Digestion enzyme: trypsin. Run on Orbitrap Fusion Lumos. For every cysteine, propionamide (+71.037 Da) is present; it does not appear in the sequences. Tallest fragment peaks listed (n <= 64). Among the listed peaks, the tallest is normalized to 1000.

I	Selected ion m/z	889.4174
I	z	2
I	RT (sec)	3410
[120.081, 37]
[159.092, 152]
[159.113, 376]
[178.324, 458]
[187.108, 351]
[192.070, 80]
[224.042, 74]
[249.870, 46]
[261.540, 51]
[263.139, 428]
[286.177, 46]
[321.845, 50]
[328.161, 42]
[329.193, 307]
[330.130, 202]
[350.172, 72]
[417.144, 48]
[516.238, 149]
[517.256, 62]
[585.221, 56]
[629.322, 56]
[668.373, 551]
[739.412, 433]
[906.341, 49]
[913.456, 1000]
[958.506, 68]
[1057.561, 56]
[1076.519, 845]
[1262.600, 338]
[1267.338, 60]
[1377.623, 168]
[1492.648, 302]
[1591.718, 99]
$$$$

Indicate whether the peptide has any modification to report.
No reportable modification.

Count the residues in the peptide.
Number of residues: 15.

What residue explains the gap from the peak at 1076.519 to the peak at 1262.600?
The two peaks differ by 186.081; this matches tryptophan (W), residue mass 186.079.

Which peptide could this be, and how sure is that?
SVVDDWYCAPLEGPR, probability 0.99

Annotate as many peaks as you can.
  159.092 imm W
  159.113 a2
  187.108 b2
  286.177 b3
  329.193 y3
  330.130 internal VDD
  417.144 internal DDW
  668.373 y6
  739.412 y7
  913.456 y8
  1076.519 y9
  1262.600 y10
  1377.623 y11
  1492.648 y12
  1591.718 y13

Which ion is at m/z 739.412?
At m/z 739.412 the ion is y7, which denotes the last 7 residues (APLEGPR), charge 1+.

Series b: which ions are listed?
b2 and b3.